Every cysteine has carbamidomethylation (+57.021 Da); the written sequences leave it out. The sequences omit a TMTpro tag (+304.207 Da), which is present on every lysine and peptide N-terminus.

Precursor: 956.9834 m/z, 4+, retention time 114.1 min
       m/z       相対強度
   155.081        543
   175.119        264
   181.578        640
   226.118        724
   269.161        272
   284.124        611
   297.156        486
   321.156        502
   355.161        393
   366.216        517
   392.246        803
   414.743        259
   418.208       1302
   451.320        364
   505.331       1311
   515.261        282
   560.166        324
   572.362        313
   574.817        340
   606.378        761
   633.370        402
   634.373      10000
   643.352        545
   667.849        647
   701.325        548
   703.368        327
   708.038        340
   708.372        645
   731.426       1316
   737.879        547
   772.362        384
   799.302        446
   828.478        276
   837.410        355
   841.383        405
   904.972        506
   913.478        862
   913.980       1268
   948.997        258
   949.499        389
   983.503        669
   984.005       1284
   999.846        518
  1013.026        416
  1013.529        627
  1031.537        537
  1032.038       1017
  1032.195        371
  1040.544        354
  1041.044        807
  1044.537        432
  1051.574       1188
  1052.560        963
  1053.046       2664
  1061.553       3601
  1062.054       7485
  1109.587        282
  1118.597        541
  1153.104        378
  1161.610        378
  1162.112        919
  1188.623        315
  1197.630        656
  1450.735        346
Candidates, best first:
#1 SLEPPPGS(+79.97)PGEASLPGAAPSLQDEVREAEAGRLR	fairly high
Intensity explained: 70%; Backbone bonds with an ion: 13 of 33; From protein: Coiled-coil domain-containing protein 88B (Ccdc88b, Q4QRL3); Taxon: Mus musculus; Residues whose order the peaks leave open: P6-A12, S13-L14, G16-A17, P19-D23, E24-E29, A30-L33
Identified fragments:
175.119,y1
572.362,y5
643.352,y11^2+
913.478,y16^2+
948.997,y17^2+
1013.026,y19^2+
1061.553,y20^2+
708.038,y20^3+
1161.610,y22^2+
392.246,b1
505.331,b2
634.373,b3
731.426,b4
828.478,b5
904.972,y16-17^2+
1053.046,y20-17^2+
1109.587,y21-17^2+
1153.104,y22-17^2+
1188.623,y23-17^2+
1051.574,b8-98
606.378,a3
155.081,int. PG
226.118,int. PGA
284.124,int. PGE
297.156,int. PGAA
355.161,int. PGEA
708.372,y20^3+ 13C
913.980,y16^2+ 13C
949.499,y17^2+ 13C
1013.529,y19^2+ 13C
1062.054,y20^2+ 13C
1162.112,y22^2+ 13C

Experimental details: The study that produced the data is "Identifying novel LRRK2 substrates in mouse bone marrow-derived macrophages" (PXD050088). The sample derives from Mus musculus. The study asks how the Parkinson's disease-linked LRRK2 G2019S variant, and a kinase-dead D1994A mutant, change LRRK2 substrate phosphorylation in mouse bone marrow-derived macrophages after lysosomal damage. Wild-type and mutant macrophages, untreated or treated with LLOMe, were compared by TMTpro 16-plex proteomics and phosphoproteomics with four replicates per condition. The sample: material: bone marrow-derived macrophages. Proteins were cut into peptides with trypsin. Run on Orbitrap Eclipse, fragmented with HCD.